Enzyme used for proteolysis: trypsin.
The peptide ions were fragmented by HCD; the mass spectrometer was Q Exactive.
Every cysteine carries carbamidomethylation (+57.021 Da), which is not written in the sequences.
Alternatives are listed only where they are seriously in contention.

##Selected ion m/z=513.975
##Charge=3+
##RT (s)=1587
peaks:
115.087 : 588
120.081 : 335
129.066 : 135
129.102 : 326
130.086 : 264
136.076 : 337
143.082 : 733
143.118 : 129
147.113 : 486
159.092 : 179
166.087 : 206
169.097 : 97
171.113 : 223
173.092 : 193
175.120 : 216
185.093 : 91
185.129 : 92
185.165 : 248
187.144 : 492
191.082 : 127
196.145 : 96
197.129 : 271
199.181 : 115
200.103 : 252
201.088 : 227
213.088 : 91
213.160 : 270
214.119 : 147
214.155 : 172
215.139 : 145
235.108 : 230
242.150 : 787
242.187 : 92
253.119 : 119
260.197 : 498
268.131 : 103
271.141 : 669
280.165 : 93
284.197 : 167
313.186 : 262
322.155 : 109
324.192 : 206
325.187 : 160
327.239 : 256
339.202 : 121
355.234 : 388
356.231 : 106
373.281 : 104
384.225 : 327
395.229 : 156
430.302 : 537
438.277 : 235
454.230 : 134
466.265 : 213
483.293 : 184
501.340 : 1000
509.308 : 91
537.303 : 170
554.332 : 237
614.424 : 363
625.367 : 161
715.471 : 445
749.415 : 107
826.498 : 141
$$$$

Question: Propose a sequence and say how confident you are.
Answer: AAQLVAAAETIAGLIK
Probability correct: 99%

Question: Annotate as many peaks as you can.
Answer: {"a2": 115.087, "int AG": 129.066, "y1-H2O": 129.102, "y1-NH3": 130.086, "b2": 143.082, "int VA-CO": 143.118, "y1": 147.113, "int VA": 171.113, "int AE-CO": 173.092, "int IA": 185.129, "int LV-CO": 185.165, "y3++": 187.144, "int TI-H2O": 197.129, "int AQ": 200.103, "int AE": 201.088, "int LV": 213.160, "int AAA": 214.119, "int QL-CO": 214.155, "int TI": 215.139, "int QL": 242.150, "y2-H2O": 242.187, "y2": 260.197, "b3": 271.141, "int LVA": 284.197, "int AQL": 313.186, "int LVAA": 355.234, "a4": 356.231, "y3": 373.281, "b4": 384.225, "y4": 430.302, "b5-NH3": 466.265, "b5": 483.293, "y5": 501.340, "b6-NH3": 537.303, "b6": 554.332, "y6": 614.424, "b7": 625.367, "y7": 715.471, "y8-H2O": 826.498}

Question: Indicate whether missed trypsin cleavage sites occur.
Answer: No, none.

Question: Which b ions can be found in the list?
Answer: b2, b3, b4, b5, b6 and b7.

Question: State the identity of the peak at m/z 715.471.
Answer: The peak at m/z 715.471 is assigned to y7, which represents the last 7 residues (TIAGLIK), charge 1+.

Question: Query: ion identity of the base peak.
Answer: Peak at m/z 501.340, assigned y5: the last 5 residues (AGLIK), charge 1+.